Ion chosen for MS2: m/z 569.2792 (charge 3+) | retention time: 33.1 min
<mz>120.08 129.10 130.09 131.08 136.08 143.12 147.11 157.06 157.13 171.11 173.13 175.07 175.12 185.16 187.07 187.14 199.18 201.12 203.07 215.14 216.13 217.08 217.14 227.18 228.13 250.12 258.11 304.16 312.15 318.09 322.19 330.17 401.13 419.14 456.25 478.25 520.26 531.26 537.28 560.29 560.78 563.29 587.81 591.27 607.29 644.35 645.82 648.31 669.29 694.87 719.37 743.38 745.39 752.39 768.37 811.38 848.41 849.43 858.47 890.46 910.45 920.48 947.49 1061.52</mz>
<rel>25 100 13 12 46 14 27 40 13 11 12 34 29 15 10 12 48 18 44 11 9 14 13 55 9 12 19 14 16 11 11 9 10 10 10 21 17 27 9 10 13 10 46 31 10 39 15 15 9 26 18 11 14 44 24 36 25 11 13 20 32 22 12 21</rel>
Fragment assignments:
  175.12 y1 +R
  304.16 y2 +E
  591.27 y5 +GTE
  719.37 y6 +K
  848.41 y7 +E
  947.49 y8 +V
  1061.52 y9 +N
  531.26 y9^2
  587.81 y10^2 +L
  644.35 y11^2 +L
  694.87 y12^2 +T
  752.39 y13^2 +D
  203.07 b2 +SD
  318.09 b3 +D
  419.14 b4 +T
  743.38 y13-18^2
  401.13 b4-18
  175.07 a2
  312.15 internal DTL-18
  330.17 internal DTL
Top candidate: SDDTLLNVEKGTEER 99%
Modifications: none
Elemental formula: C69H116N20O30
Theoretical neutral mass: 1704.8166 Da
Matched intensity: 35%
Cleavages seen: 11 of 14
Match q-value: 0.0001
Stretches of unproven order: S1-D2, G11-E13

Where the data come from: Proteins were proteolysed with trypsin.